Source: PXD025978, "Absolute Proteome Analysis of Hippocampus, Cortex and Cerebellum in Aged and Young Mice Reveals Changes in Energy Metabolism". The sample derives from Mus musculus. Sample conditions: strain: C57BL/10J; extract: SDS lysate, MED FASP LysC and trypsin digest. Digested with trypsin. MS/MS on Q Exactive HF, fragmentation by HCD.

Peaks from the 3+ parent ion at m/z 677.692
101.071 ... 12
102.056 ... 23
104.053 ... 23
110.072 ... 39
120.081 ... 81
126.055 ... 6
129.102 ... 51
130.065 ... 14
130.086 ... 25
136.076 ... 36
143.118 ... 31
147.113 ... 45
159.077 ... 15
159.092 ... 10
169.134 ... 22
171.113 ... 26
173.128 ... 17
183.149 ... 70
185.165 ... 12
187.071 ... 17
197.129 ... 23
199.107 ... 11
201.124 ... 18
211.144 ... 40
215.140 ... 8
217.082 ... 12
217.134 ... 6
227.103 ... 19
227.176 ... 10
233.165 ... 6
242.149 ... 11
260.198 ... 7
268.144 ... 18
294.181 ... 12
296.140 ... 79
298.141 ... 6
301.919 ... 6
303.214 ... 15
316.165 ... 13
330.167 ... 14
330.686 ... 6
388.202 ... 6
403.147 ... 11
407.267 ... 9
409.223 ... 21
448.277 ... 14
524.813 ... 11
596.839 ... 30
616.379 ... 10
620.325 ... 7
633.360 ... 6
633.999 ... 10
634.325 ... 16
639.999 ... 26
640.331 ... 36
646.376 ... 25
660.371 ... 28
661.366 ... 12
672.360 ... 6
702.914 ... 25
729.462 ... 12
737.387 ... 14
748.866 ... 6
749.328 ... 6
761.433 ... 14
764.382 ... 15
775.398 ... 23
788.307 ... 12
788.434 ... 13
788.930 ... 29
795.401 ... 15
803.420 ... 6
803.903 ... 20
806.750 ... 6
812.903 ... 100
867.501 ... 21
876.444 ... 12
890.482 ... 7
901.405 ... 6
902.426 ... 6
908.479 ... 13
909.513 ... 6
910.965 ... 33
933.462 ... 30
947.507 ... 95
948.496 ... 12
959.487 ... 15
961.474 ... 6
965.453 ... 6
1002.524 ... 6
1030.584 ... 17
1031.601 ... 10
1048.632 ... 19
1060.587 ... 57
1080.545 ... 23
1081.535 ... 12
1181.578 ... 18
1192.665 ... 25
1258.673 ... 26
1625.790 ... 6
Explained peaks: y1 (147.113); y2 (303.214); y5 (660.371); y5²⁺ (330.686); y6 (775.398); y6²⁺ (388.202); y7 (876.444); y8 (933.462); y9 (1080.545); y10 (1181.578); y13²⁺ (764.382); y14²⁺ (812.903); y16²⁺ (910.965); y17²⁺ (959.487); y17³⁺ (639.999); b2 (211.144); b4 (407.267); y1-H2O (129.102); y1-NH3 (130.086); y14-H2O²⁺ (803.903); a2 (183.149); int. PPV (294.181); int. PFA (316.165); int. TN[+0.9840]L (330.167); immonium Q (101.071); immonium E (102.056); immonium F (120.081); y17³⁺ isotope (640.331)
Call: LPPVPFAQTFGTN[+0.9840]LEDRK
Match confidence: near certain
Calculated monoisotopic mass: 2030.0473 Da | Explained intensity: 40% | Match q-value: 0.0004 | Neutral mass: 2030.054 Da | Order not fixed by the main ion series: P3-V4, F6-Q8, L14-D16